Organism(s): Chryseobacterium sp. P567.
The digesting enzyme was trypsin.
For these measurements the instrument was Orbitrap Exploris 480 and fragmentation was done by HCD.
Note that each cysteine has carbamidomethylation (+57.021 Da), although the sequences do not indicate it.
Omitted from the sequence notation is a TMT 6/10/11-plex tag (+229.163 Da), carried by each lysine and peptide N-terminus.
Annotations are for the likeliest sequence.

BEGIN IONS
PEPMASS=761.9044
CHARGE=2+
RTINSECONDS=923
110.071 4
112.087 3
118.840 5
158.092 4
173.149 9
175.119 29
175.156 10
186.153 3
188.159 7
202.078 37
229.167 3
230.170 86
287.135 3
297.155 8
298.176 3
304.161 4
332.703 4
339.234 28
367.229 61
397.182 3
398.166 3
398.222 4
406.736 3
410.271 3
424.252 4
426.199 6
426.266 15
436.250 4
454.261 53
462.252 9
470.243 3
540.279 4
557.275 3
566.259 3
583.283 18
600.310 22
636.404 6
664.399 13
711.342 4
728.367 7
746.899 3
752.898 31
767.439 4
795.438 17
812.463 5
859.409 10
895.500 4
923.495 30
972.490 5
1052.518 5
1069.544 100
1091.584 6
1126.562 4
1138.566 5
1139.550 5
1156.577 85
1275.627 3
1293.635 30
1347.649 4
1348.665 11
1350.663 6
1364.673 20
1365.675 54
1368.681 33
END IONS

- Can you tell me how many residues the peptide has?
  Peptide length = 11 residues.

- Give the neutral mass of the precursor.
  1521.794 Da; that is (m/z − 1.00728) times 2.

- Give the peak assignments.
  {"1069.544": "y_9", "230.170": "tag ion", "1156.577": "y_10", "367.229": "b_1", "454.261": "b_2", "752.898": "precursor-H2O^2", "923.495": "b_6", "175.119": "y_1", "339.234": "a_1", "600.310": "y_5", "583.283": "y_5-NH3", "795.438": "b_5", "426.266": "a_2", "664.399": "b_4", "859.409": "y_7", "462.252": "b_6^2", "297.155": "int QPA", "728.367": "y_6", "636.404": "a_4", "1091.584": "b_8", "426.199": "int PAQE", "1052.518": "y_9-NH3", "1138.566": "y_10-H2O", "972.490": "y_8", "1139.550": "y_10-NH3", "767.439": "a_5", "436.250": "b_2-H2O", "110.071": "Imm-H", "895.500": "a_6", "158.092": "y_1-NH3", "711.342": "y_6-NH3", "304.161": "y_2", "398.222": "b_5^2", "470.243": "int PLMQ", "112.087": "Imm-R-NH3", "298.176": "int SPL", "287.135": "y_2-NH3"}

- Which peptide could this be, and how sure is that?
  {"HSPLMQPAQER": 0.99}

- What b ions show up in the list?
  b1, b2, b4, b5, b6 and b8.

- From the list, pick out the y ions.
  y1, y2, y5, y6, y7, y8, y9 and y10.

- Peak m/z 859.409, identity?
  Ion y_7 is the peak at m/z 859.409: the last 7 residues (MQPAQER), charge 1+.

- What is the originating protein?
  Malonyl CoA-acyl carrier protein transacylase (fabD, A0A1Z3W773, Chryseobacterium indologenes), residues 194 to 204; the same sequence is also encoded elsewhere (other genes: 2).